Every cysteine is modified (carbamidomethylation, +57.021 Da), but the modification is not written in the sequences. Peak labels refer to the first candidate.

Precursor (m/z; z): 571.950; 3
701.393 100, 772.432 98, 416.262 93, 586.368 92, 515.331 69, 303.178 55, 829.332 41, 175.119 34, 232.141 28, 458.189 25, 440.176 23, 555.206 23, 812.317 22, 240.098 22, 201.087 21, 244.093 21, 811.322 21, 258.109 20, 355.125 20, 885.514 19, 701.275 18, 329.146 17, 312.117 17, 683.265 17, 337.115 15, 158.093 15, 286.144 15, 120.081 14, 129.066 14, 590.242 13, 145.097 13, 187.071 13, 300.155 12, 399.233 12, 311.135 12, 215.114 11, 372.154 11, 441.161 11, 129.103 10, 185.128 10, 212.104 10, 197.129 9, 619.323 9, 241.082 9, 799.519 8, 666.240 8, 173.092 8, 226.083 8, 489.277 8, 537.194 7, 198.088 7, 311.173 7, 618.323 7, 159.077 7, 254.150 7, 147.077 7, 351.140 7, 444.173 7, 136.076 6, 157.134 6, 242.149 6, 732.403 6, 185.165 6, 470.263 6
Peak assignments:
* 129.066 = int(AG)
* 157.134 = int(LA-CO)
* 158.093 = y(1)-NH3
* 159.077 = int(AD-CO)
* 173.092 = int(EA-CO)
* 175.119 = y(1)
* 185.128 = int(LA)
* 187.071 = int(AD)
* 201.087 = int(EA)
* 215.114 = y(2)-NH3
* 226.083 = int(EN-H2O)
* 232.141 = y(2)
* 240.098 = b(2)-H2O
* 241.082 = b(2)-NH3
* 242.149 = int(QL)
* 244.093 = int(EN)
* 258.109 = b(2)
* 300.155 = int(LAD)
* 303.178 = y(3)
* 311.135 = b(3)-H2O
* 312.117 = b(3)-NH3
* 329.146 = b(3)
* 372.154 = int(NQ[Deamidated]Q)
* 399.233 = y(4)-NH3
* 416.262 = y(4)
* 440.176 = b(4)-H2O
* 441.161 = b(4)-NH3
* 444.173 = int(EAEN)
* 458.189 = b(4)
* 515.331 = y(5)
* 555.206 = b(5)-NH3
* 586.368 = y(6)
* 683.265 = b(6)-H2O
* 701.275 = b(6)
* 701.393 = y(7)
* 772.432 = y(8)
* 811.322 = b(7)-H2O
* 829.332 = b(7)
* 885.514 = y(9)
Top candidate: QEAENQ[Deamidated]QLADAVLAGR (0.55); or QEAEN[Deamidated]QQLADAVLAGR (0.40)
From protein: Polyamine-modulated factor 1 (PMF1, Q6P1K2)
Neutral mass: 1712.828 Da

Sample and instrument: In terms of species, the sample is from Homo sapiens. Peptides were produced with trypsin as the protease. Fragmentation = HCD.